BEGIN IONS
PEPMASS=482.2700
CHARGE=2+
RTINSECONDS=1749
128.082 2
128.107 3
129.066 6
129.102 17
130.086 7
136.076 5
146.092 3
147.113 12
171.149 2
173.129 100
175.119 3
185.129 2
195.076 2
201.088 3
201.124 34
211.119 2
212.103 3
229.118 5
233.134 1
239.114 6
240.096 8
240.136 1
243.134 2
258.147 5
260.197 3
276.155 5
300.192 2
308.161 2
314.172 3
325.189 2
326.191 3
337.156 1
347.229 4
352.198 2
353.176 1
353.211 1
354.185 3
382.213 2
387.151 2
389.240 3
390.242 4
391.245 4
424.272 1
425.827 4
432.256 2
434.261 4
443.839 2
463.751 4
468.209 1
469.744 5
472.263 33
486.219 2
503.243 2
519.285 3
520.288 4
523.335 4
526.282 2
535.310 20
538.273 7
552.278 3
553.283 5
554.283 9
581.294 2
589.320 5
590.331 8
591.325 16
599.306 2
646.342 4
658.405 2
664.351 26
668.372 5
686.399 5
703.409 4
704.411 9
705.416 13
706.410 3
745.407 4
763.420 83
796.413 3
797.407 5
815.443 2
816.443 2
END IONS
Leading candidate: TVVETSSLK
ID confidence: very strong
Chemical formula: C41H74N10O16
Mass error: -3.1 ppm
Bonds covered: 7 of 8
From protein: 116 kDa U5 small nuclear ribonucleoprotein component (EFTUD2, Q15029)
Residues: 665-673
Order not fixed by the main ion series: T1-V2
Marked peaks:
129.102 y(1)-H2O
130.086 y(1)-NH3
147.113 y(1)
173.129 a(2)
201.124 b(2)
229.118 int(VE)
260.197 y(2)
300.192 b(3)
347.229 y(3)
382.213 y(7)(2+)
434.261 y(4)
535.310 y(5)
599.306 b(6)-H2O
646.342 y(6)-H2O
664.351 y(6)
745.407 y(7)-H2O
763.420 y(7)

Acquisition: The sample under study is from Homo sapiens. Frag. method: HCD.